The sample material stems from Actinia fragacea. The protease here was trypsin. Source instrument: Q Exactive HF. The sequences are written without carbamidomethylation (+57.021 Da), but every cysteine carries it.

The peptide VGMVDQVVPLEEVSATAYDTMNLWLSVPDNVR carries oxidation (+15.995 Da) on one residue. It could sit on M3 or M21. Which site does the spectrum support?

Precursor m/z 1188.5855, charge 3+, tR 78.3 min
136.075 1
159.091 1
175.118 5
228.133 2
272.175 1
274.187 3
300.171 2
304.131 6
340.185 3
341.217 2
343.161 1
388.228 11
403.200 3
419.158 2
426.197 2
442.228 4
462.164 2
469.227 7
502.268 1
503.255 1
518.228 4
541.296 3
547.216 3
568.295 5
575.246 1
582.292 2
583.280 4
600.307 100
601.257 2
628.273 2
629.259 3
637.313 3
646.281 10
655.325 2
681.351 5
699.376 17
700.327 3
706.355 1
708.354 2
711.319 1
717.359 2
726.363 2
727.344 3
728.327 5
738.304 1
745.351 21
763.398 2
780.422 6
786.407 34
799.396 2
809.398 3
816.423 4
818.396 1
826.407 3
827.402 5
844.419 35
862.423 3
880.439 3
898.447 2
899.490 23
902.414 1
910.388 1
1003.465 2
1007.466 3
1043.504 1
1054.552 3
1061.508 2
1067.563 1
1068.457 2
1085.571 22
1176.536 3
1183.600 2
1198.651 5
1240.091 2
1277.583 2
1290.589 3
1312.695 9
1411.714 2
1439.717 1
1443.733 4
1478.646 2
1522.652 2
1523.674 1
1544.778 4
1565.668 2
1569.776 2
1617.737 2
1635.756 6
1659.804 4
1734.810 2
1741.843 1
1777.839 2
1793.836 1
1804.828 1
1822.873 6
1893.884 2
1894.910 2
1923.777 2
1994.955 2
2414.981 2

Site = M3; peptide = VGM(+15.99)VDQVVPLEEVSATAYDTMNLWLSVPDNVR. ion(s): b6 at 646.281, b7 at 745.351 and b8 at 844.419 | fits: M3 | does not fit: M21.

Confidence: 99%
Peak identities:
136.075,immonium Y
159.091,immonium W
175.118,y1
228.133,internal QV
272.175,internal LW-CO
274.187,y2
300.171,internal LW
304.131,b3
340.185,internal PLE
343.161,internal VDQ
388.228,y3
403.200,b4
419.158,internal GM(+15.99)VD
426.197,internal VPDN
442.228,internal VDQV
462.164,internal DTMN
469.227,internal PLEE
503.255,y4
518.228,b5
568.295,internal PLEEV
582.292,y5-H2O
583.280,y5-NH3
600.307,y5
628.273,b6-H2O
629.259,b6-NH3
646.281,b6
655.325,internal PLEEVS
681.351,b7-CH4SO
699.376,y6
717.359,a7
727.344,b7-H2O
728.327,b7-NH3
745.351,b7
780.422,b8-CH4SO
786.407,y7
816.423,a8
826.407,b8-H2O
844.419,b8
899.490,y8
1054.552,b10
1067.563,y9-H2O
1085.571,y9
1183.600,b11
1198.651,y10
1312.695,y11
1411.714,b13
1443.733,y12
1544.778,y13
1569.776,b15
1659.804,y14
1822.873,y15
1994.955,y17